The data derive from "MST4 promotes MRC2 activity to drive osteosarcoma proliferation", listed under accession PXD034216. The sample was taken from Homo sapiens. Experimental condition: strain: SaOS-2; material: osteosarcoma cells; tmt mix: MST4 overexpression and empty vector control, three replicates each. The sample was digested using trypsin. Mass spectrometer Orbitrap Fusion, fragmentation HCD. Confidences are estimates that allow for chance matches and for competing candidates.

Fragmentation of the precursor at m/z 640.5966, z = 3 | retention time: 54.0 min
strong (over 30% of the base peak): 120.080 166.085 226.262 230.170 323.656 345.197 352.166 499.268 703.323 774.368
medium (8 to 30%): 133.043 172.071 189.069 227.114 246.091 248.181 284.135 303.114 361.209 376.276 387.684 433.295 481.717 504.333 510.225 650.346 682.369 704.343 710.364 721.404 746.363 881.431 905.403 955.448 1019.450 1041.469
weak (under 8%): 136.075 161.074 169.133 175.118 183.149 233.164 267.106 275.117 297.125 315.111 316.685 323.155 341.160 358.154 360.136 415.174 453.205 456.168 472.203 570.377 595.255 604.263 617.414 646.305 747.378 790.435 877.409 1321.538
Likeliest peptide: (tmt)-DPGM(ox)GAMGGMGGGMGGGMF
Confidence: 0.99
Mods: a TMT 6/10/11-plex tag on the N-terminus and oxidation on M4 | Theoretical neutral mass: 1918.7707 Da | Precursor error: -1.4 ppm | Matched intensity: 48% | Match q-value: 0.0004 | Stretches of unproven order: P2-G3, M10-G13, M14-G17
Fragment ions:
120.080,immonium F
166.085,y1
172.071,internal-GGG
230.170,tag ion
246.091,internal-MGG
297.125,y2
303.114,internal-GGMG
345.197,b1
499.268,b3
646.305,b4
703.323,b5
710.364,b6-CH4SO
746.363,a6
774.368,b6
877.409,a7
905.403,b7
955.448,b9-CH4SO
1019.450,b9
1321.538,b13